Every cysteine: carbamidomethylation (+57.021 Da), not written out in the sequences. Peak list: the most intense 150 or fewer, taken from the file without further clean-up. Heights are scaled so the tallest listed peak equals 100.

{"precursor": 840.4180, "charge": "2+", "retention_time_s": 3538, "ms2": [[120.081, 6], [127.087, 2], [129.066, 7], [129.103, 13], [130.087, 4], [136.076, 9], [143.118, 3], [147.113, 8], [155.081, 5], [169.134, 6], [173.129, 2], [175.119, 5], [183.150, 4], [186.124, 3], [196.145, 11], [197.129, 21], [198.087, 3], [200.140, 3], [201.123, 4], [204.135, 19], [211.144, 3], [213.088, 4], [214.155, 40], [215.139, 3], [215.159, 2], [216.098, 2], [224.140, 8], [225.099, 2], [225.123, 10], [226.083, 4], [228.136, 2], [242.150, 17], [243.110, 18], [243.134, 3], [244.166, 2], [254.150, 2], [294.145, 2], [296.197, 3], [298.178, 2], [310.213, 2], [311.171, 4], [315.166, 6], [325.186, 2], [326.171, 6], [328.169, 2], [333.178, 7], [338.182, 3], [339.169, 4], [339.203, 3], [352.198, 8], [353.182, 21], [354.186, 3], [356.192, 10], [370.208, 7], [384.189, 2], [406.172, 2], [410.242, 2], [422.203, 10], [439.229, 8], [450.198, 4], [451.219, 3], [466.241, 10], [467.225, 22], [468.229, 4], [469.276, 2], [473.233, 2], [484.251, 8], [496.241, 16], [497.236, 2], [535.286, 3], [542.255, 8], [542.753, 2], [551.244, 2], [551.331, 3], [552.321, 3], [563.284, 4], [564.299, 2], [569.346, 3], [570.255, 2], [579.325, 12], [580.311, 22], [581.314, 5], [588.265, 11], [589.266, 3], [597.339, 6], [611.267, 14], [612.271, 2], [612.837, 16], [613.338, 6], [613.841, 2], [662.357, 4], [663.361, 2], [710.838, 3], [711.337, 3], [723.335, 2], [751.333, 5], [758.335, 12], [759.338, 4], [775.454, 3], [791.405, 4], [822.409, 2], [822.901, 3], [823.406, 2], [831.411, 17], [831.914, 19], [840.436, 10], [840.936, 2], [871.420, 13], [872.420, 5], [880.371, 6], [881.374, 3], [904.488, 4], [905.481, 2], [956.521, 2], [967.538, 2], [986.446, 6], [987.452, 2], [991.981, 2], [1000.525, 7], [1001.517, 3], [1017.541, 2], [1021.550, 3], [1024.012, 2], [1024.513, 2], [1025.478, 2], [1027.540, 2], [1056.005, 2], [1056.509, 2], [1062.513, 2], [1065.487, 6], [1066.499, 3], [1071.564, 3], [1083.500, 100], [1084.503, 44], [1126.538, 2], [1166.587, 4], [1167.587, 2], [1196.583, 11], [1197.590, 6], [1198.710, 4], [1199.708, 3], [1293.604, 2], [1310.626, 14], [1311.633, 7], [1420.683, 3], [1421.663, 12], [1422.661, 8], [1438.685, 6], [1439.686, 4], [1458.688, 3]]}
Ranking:
1. QIQNLPDLFDYEGK, probability 0.99
Mods: none
Chemical formula: C76H114N18O25
Calculated mass: 1678.8203 Da
Share of listed intensity explained: 73%
Backbone bonds with an ion: 12 of 13
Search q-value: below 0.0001
Organism: Photorhabdus laumondii
Observed mass: 1678.821 Da
Stretches of unproven order: Q1-I2
Labelled peaks: 147.113 [y1], 204.135 [y2], 333.178 [y3], 496.241 [y4], 611.267 [y5], 758.335 [y6], 871.420 [y7], 986.446 [y8], 1083.500 [y9], 542.255 [y9(2+)], 1196.583 [y10], 1310.626 [y11], 1438.685 [y12], 242.150 [b2], 370.208 [b3], 484.251 [b4], 597.339 [b5], 129.103 [y1-H2O], 130.087 [y1-NH3], 186.124 [y2-H2O], 315.166 [y3-H2O], 1065.487 [y9-H2O], 1293.604 [y11-NH3], 1420.683 [y12-H2O], 1421.663 [y12-NH3], 710.838 [y12-H2O(2+)], 711.337 [y12-NH3(2+)], 224.140 [b2-H2O], 225.123 [b2-NH3], 352.198 [b3-H2O], 353.182 [b3-NH3], 466.241 [b4-H2O], 467.225 [b4-NH3], 579.325 [b5-H2O], 580.311 [b5-NH3], 791.405 [b7-H2O], 904.488 [b8-H2O], 1166.587 [b10-H2O], 1458.688 [b12-H2O], 214.155 [a2], 569.346 [a5], 831.411 [prec-H2O(2+)], 183.150 [int. LP-CO], 200.140 [int. NL-CO], 211.144 [int. LP], 213.088 [int. PD], 228.136 [int. NL], 243.110 [int. QN], 325.186 [int. NLP], 326.171 [int. LPD], 356.192 [int. IQN], 469.276 [int. IQNL], 473.233 [int. PDLF], 588.265 [int. PDLFD], 751.333 [int. PDLFDY], 120.081 [Imm-F], 136.076 [Imm-Y], 215.159 [a2 M+1], 354.186 [b3-NH3 M+1], 468.229 [b4-NH3 M+1], 497.236 [y4 M+1], 542.753 [y9(2+) M+1], 581.314 [b5-NH3 M+1], 589.266 [int. PDLFD M+1], 612.271 [y5 M+1], 759.338 [y6 M+1], 831.914 [prec-H2O(2+) M+1], 872.420 [y7 M+1], 905.481 [b8-H2O M+1], 987.452 [y8 M+1], 1066.499 [y9-H2O M+1], 1084.503 [y9 M+1], 1167.587 [b10-H2O M+1], 1197.590 [y10 M+1], 1311.633 [y11 M+1], 1422.661 [y12-NH3 M+1], 1439.686 [y12 M+1]

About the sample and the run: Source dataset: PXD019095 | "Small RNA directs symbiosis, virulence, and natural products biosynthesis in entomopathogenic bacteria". The sample originates from Photorhabdus laumondii. Peptides were generated by digestion with trypsin. Acquisition was done on Q Exactive.